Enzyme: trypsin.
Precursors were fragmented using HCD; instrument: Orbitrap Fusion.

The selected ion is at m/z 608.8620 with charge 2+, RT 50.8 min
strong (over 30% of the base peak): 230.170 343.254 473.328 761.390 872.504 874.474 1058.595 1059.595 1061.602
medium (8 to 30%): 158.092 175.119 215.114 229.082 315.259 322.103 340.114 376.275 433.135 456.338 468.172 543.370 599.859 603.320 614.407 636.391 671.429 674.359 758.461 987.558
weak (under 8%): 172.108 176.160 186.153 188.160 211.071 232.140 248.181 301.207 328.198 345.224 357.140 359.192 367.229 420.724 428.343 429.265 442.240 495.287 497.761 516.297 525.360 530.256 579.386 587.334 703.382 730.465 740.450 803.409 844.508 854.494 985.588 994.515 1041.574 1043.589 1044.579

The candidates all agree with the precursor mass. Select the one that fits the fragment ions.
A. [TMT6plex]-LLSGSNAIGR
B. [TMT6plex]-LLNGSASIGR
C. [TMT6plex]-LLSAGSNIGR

The answer is C.

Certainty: almost certain, 99%
Assignments: cleaved tag at 230.170 | y_9 at 874.474 | b_1 at 343.254 | b_7 at 872.504 | y_8 at 761.390 | y_1 at 175.119 | a_1 at 315.259 | b_2 at 456.338 | b_6 at 758.461 | b_5 at 671.429 | b_3 at 543.370 | y_7 at 674.359 | y_1-NH3 at 158.092 | b_4 at 614.407 | parent-H2O²⁺ at 599.859 | y_2-NH3 at 215.114 | y_6 at 603.320 | a_7 at 844.508 | b_6-H2O at 740.450 | b_8 at 985.588 | y_2 at 232.140 | y_4-NH3 at 442.240 | b_7-H2O at 854.494 | y_3-NH3 at 328.198 | y_3 at 345.224 | b_3-H2O at 525.360 | a_2 at 428.343 | a_6 at 730.465